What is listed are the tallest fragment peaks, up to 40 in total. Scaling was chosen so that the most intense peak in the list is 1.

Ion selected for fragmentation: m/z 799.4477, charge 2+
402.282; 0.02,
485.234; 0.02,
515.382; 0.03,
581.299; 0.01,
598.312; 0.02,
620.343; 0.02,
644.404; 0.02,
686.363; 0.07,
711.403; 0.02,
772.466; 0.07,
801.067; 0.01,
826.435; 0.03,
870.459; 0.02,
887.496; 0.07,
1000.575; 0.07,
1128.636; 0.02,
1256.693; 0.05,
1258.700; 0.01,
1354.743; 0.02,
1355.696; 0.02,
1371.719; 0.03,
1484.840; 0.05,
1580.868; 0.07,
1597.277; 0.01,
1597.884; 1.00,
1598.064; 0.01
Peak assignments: y3 402.282; y5 644.404; y6 772.466; y7 887.496; y8 1000.575; y9 1128.636; y10 1256.693; y11 1371.719; y11(2+) 686.363; b5 598.312; b6 711.403; b7 826.435; y7-NH3 870.459; y10-NH3(2+) 620.343; parent 1597.884; internal LDQQ 485.234
Match: LLDQQLDQELVKR (very high)
PTMs: none
Elemental formula: C69H120N20O23
Matched intensity: 86%
Cleavages seen: 8 of 12
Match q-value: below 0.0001
Protein's organism: Homo sapiens
Order not fixed by the main ion series: E9-L10, V11-R13

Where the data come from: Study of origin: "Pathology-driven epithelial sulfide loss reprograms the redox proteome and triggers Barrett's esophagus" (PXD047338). The sample was prepared from Homo sapiens. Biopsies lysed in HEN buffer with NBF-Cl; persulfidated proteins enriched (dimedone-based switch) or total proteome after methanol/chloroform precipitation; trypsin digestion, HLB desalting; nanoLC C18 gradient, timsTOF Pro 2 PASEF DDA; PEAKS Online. Digestion enzyme: trypsin. Mass spectrometer: timsTOF Pro 2.